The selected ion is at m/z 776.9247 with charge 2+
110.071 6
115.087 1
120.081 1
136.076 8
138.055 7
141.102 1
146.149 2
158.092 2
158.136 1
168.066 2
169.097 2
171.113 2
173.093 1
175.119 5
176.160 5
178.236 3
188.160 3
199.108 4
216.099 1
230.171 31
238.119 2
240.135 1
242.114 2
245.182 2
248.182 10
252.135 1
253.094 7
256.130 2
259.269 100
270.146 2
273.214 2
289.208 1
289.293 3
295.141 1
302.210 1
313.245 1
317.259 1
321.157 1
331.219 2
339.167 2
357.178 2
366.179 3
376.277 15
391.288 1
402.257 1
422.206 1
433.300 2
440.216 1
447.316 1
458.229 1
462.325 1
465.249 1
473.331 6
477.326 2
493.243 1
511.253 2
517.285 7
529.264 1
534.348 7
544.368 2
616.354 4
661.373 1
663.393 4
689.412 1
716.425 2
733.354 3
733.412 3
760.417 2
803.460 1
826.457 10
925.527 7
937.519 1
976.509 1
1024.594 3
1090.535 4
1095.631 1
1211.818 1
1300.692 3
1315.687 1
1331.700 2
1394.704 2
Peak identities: 376.277: y1 +K(tmt), 477.326: y2 +T, 534.348: y3 +G, 663.393: y4 +E, 826.457: y5 +Y, 925.527: y6 +V, 1024.594: y7 +V, 1095.631: y8 +A, 199.108: b2 +TP, 270.146: b3 +A, 357.178: b4 +S, 458.229: b5 +T, 529.264: b6 +A, 252.135: b3-H2O, 339.167: b4-H2O, 440.216: b5-H2O, 511.253: b6-H2O, 171.113: a2, 238.119: int. PAS-H2O, 256.130: int. PAS, 136.076: Y immonium, 230.171: whole tag
Match: TPASTAVVYEGTK(tmt) - 99%
PTMs: a TMT 6/10/11-plex tag on K13 | Elemental formula: C66[13C]4H114N15[15N]O23 | Monoisotopic mass: 1551.8347 Da | Explained intensity: 32% | Order not fixed by the main ion series: T1-P2

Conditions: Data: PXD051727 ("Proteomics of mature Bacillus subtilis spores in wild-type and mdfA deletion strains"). The biological source of the sample is Bacillus subtilis PY79. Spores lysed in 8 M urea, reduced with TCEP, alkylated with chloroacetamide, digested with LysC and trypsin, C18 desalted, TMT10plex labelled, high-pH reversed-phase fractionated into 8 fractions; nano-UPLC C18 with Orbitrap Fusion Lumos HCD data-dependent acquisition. Sample conditions: strain: PY79; material: mature spores; extract: high pH reversed-phase peptide fraction; fraction: 1. The enzyme used for digestion was trypsin.